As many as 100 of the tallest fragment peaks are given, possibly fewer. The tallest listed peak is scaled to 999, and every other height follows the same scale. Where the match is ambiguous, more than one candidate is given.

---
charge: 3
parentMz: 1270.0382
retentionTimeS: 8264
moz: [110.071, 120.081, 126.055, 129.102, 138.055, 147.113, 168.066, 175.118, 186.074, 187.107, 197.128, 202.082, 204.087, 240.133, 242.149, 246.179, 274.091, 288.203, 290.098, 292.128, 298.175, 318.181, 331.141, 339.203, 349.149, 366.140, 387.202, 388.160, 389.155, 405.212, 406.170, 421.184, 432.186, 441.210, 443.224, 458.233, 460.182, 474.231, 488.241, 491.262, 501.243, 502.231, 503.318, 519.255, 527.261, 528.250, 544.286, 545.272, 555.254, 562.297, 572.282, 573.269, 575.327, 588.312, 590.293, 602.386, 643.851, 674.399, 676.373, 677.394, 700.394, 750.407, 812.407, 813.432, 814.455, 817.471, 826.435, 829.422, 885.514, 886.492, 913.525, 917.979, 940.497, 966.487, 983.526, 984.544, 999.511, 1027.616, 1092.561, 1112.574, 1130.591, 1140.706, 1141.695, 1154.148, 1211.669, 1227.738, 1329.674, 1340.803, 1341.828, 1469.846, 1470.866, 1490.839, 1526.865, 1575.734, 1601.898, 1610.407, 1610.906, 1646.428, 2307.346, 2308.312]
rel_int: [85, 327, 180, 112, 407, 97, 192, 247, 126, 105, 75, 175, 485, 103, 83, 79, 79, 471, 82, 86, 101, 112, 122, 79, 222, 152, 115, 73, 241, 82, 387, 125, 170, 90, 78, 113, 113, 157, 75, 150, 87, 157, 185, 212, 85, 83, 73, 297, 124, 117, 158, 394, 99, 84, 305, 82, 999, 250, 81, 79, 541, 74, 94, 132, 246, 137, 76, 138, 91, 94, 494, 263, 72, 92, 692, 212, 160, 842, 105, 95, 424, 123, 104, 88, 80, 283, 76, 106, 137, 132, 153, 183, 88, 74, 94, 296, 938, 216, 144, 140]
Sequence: NSFGLAPAAPLQVHVPLSPNQTVEISLPLNTVGSVLK - 90%
PTMs: none
Chemical formula: C173H283N45O51
Precursor error: -0.2 ppm
Explained intensity: 37%
Cleavages seen: 15 of 36
Protein: AP-1 complex subunit beta-1 (Ap1b1, O35643)
Residues: 766-802
Precursor neutral mass: 3807.093 Da
Interpreted peaks: {"110.071": "immonium H", "120.081": "immonium F", "129.102": "y1-H2O", "147.113": "y1", "202.082": "b2", "240.133": "internal APA", "242.149": "internal GLA", "292.128": "internal SFG", "298.175": "internal PLS", "318.181": "internal FGL", "331.141": "b3-H2O", "339.203": "internal PLQ", "349.149": "b3", "388.160": "b4-H2O", "405.212": "internal SFGL", "406.170": "b4", "441.210": "internal PNQT", "443.224": "internal NQTV", "491.262": "a5", "501.243": "b5-H2O", "502.231": "b5-NH3", "503.318": "y5", "519.255": "b5", "562.297": "a6", "572.282": "b6-H2O", "573.269": "b6-NH3", "575.327": "internal PLQVH", "590.293": "b6", "602.386": "y6", "674.399": "internal PLQVHV", "817.471": "y8", "829.422": "b9", "913.525": "y9-NH3", "940.497": "b19-NH3²⁺", "1027.616": "y10", "1140.706": "y11", "1227.738": "y12", "1340.803": "y13", "1469.846": "y14"}

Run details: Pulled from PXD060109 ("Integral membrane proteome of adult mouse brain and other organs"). The sample was sourced from Mus musculus. Experimental condition: genotype: wild type; material: forebrain; extract: integral membrane fraction (carbonate-extracted); time: adult. Enzyme: trypsin.